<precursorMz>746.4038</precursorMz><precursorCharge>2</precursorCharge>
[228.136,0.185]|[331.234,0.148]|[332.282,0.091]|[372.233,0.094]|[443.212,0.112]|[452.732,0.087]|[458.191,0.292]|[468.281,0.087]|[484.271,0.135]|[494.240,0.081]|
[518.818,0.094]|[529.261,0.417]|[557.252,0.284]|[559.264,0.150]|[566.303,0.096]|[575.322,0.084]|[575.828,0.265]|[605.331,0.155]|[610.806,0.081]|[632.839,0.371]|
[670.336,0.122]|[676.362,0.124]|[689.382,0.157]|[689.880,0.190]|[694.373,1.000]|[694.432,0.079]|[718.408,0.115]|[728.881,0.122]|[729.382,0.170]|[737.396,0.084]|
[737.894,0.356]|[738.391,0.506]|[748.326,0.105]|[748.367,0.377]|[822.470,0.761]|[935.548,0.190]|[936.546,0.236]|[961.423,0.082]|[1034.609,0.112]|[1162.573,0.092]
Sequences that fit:
  NLDDVIKYEAIAK (prob. 99%)
PTMs: none; Monoisotopic mass: 1490.7981 Da; Precursor mass error: -3.4 ppm; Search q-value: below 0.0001; Neutral mass: 1490.793 Da
Assignments: 228.136: b2, 331.234: y3, 443.212: internal LDDV, 458.191: b4, 468.281: y8(2+), 529.261: a5, 557.252: b5, 575.322: y10(2+), 632.839: y11(2+), 670.336: b6, 676.362: y6-H2O, 689.382: y12(2+), 689.880: y12(2+) isotope, 694.373: y6, 737.396: p-H2O(2+), 737.894: p-NH3(2+), 738.391: p-NH3(2+) isotope, 822.470: y7, 935.548: y8, 1034.609: y9

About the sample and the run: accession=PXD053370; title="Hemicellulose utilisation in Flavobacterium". The biological material was derived from Flavobacterium sp. F52. Sample details: material: whole cells; medium: minimal A medium with glucose. The protease here was trypsin. The instrument was Orbitrap Fusion.